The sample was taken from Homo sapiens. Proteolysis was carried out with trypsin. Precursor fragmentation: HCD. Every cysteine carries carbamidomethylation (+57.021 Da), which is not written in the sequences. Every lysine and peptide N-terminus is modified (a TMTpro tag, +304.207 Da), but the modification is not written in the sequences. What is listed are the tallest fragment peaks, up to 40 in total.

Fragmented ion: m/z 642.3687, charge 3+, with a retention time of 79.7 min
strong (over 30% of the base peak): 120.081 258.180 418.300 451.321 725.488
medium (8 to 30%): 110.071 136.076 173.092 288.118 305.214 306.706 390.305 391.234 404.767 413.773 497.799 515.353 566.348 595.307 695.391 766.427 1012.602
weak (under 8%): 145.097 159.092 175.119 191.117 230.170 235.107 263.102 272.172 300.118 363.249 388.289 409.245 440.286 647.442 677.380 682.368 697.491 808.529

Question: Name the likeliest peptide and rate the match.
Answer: LPPLTADFAEDK
Estimated probability: 0.99

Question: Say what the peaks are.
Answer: imm F = 120.081; int TA-CO = 145.097; int TA = 173.092; int DF-CO = 235.107; int DF = 263.102; int TAD = 288.118; cleaved tag = 305.214; a(1) = 390.305; int PPLT = 409.245; b(1) = 418.300; y(1) = 451.321; b(2) = 515.353; y(2) = 566.348; int PPLTAD = 595.307; y(3)-H2O = 677.380; y(3) = 695.391; a(4) = 697.491; b(4) = 725.488; y(4) = 766.427; b(5)-H2O = 808.529; b(7) = 1012.602

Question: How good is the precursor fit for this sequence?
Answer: Against the calculated m/z of 642.3674, the error is +2.1 ppm.